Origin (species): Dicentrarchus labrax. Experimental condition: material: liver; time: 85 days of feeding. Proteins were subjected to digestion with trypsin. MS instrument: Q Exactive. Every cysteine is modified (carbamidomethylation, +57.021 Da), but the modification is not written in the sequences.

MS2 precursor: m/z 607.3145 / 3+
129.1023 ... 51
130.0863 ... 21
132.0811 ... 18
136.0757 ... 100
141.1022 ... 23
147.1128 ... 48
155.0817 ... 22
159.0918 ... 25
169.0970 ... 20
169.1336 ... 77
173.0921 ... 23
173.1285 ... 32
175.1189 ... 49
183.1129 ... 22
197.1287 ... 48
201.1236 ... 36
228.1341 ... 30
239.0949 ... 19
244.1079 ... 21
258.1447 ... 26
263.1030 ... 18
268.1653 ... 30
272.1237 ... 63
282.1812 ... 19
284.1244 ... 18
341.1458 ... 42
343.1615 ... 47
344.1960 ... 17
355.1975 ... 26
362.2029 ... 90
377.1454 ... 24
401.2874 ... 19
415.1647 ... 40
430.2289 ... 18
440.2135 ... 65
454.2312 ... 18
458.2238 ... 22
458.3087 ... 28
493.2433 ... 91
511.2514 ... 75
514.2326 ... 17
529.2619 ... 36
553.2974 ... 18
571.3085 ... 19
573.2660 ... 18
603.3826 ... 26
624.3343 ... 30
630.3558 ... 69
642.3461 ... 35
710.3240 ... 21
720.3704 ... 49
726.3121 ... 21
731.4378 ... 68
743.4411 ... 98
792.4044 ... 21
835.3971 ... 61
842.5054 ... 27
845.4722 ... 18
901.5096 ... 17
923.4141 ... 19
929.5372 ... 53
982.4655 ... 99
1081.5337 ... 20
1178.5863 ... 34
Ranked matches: {"ISVDGVAPVFDNIMSQK": "99%"}
Formula: C80H130N20O26S; Monoisotopic mass: 1818.9186 Da; Error: +1.7 ppm; Backbone bonds with an ion: 10 of 16; Protein match: Cathepsin D (ctsd, A0A8C4I4Q0); Location: 195-211; Precursor neutral mass: 1818.922 Da
What each peak is:
y1+: 147.1128
y3+: 362.2029
y4+: 493.2433
y6+: 720.3704
y7+: 835.3971
y8+: 982.4655
y9+: 1081.5337
y10+: 1178.5863
b2+: 201.1236
b6+: 571.3085
b7+: 642.3461
y1-H2O+: 129.1023
y1-NH3+: 130.0863
y2-NH3+: 258.1447
y3-H2O+: 344.1960
y3-NH3++: 173.0921
b2-H2O+: 183.1129
b3-H2O+: 282.1812
b5-H2O+: 454.2312
b6-H2O+: 553.2974
b7-H2O+: 624.3343
a2+: 173.1285
internal GVA: 228.1341
internal VAP: 268.1653
internal VDG: 272.1237
internal DNI: 343.1615
internal FDN: 377.1454
internal PVFDN: 573.2660
Looks chimeric with: ATLSVLGDILGR, charge 2, m/z 607.86; its peaks: y1+ 175.1189, y4+ 458.3087, y6+ 630.3558, y7+ 743.4411, y8+ 842.5054, y9+ 929.5372